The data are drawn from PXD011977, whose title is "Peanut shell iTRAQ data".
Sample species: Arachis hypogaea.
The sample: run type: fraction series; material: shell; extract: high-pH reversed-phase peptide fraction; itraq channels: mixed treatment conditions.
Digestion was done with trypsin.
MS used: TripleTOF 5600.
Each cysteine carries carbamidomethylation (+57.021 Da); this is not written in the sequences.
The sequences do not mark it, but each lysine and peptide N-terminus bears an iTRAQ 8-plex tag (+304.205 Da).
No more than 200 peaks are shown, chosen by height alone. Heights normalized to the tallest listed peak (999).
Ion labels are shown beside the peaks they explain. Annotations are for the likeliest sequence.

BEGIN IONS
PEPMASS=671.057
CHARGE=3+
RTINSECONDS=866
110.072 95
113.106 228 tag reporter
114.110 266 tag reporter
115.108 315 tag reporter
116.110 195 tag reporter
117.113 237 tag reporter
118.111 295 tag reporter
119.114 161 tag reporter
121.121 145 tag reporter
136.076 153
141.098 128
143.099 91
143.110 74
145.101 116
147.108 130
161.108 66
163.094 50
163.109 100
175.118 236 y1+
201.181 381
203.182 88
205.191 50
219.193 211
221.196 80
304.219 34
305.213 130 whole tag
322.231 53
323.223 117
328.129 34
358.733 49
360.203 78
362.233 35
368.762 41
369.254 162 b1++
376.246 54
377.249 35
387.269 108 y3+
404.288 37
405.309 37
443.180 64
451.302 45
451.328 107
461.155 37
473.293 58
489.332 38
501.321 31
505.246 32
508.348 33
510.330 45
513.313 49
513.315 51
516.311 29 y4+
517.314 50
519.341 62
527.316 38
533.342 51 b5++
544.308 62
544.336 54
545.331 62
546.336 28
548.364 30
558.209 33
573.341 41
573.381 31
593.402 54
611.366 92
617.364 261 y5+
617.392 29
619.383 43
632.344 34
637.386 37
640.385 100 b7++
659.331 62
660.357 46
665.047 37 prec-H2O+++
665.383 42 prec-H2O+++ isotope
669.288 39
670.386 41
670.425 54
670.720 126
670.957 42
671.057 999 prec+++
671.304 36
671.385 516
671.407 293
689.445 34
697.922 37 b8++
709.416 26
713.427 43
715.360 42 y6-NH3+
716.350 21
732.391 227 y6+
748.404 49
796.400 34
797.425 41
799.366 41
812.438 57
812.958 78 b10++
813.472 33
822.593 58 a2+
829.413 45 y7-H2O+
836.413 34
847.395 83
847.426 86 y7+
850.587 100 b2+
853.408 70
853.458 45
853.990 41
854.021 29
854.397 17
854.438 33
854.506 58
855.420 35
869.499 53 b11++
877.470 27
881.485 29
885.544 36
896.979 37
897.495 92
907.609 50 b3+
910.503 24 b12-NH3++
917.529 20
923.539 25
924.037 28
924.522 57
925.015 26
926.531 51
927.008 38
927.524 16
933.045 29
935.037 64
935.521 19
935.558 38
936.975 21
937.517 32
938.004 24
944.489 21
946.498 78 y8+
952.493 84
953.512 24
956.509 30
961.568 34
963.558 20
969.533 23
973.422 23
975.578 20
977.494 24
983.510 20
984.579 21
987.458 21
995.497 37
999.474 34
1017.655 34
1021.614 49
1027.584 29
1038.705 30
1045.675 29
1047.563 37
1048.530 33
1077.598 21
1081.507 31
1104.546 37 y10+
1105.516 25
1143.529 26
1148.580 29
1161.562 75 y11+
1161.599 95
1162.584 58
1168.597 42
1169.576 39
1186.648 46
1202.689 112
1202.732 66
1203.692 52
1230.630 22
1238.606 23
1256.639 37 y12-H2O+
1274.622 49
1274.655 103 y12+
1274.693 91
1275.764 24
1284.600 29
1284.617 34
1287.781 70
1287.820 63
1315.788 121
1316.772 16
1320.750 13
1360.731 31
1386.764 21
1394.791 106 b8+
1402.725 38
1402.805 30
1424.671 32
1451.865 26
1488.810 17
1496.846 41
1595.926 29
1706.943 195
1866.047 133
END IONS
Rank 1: KLGGTVDDTELVR
How sure: very high
Calculated mass: 2010.1571 Da | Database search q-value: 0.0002 | Protein match: T-complex protein 1 subunit delta (Ahy_B03g062418, A0A444ZUB2) | Residues: 207-219 | Precursor neutral mass: 2010.149 Da | Stretches of unproven order: G4-T5